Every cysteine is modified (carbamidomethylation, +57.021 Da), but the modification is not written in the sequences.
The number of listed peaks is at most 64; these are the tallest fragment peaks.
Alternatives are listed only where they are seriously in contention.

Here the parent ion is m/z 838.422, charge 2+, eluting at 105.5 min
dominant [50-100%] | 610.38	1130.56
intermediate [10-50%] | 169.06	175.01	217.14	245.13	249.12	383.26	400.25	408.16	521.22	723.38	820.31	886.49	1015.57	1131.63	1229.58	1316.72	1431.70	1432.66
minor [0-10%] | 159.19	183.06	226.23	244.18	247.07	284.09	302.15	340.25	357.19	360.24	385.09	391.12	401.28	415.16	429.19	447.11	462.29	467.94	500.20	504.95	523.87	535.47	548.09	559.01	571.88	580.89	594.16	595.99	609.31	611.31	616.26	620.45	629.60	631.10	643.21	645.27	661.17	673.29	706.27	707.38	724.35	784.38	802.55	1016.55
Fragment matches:
  175.01 y1 +R
  400.25 y3 +PQ
  610.38 y5 +PI
  723.38 y6 +I
  886.49 y7 +Y
  1015.57 y8 +E
  1130.56 y9 +D
  1229.58 y10 +V
  1316.72 y11 +S
  1431.70 y12 +D
  245.13 b2 +LM
  360.24 b3 +D
  447.11 b4 +S
  661.17 b6 +VD
  383.26 y3-NH3
  429.19 b4-H2O
  643.21 b6-H2O
  217.14 a2
  401.28 y3 M+1
  611.31 y5 M+1
  724.35 y6 M+1
  1016.55 y8 M+1
  1131.63 y9 M+1
  1432.66 y12 M+1
Proposed peptide: LMDSVDEYIPIPQR
Confidence in the match: near certain
Theoretical neutral mass: 1674.8287 Da | Backbone bonds with an ion: 10 of 13 | Protein match: Tr-type G domain-containing protein (A0A3Q7GYB4) | Organism: Solanum lycopersicum | Precursor neutral mass: 1674.829 Da | Residues whose order the peaks leave open: L1-M2, P10-I11, P12-Q13

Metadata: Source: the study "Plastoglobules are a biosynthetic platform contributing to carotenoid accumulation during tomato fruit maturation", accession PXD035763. The sample was obtained from Solanum lycopersicum. Plastoglobules were isolated from chloroplasts of mature green tomato fruit and chromoplasts of ripe red fruit. Their proteomes were compared to test whether chromoplast plastoglobules act as a carotenoid biosynthesis platform. Two independent biological replicates were analysed per plastid type. Sample details: strain: Micro-Tom; material: fruit plastoglobules. The enzyme used for digestion was trypsin. These spectra were measured on Orbitrap Exploris 480. Low-resolution MS/MS; allow 0.5 m/z on fragment masses.